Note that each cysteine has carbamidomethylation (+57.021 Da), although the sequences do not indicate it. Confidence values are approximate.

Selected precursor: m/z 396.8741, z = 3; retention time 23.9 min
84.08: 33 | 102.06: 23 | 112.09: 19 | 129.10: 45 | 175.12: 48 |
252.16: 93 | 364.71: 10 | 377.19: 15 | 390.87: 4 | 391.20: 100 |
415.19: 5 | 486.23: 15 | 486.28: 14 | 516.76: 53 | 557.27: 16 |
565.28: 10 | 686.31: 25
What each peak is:
y1	175.12
y4++	252.16
y9++	516.76
b3	415.19
b4	486.23
b5	557.27
b6	686.31
y4-NH3	486.28
p-H2O+++	390.87
p-NH3+++	391.20
E immonium	102.06
R-NH3 immonium	112.09
Proposed peptides: {"REEAAEATRR": "confident, 99%"}
PTMs: none
Monoisotopic mass: 1187.6007 Da
Matched intensity: 79%
Bond coverage: 6 of 9
Protein: Pseudouridine synthase (rluB, A0A140FWP7)
Residues: 71-80
Stretches of unproven order: A7-R9

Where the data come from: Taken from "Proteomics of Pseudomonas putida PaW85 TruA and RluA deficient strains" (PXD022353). The sample is from Pseudomonas putida KT2440. The protease used was trypsin. The data come from LTQ Orbitrap XL.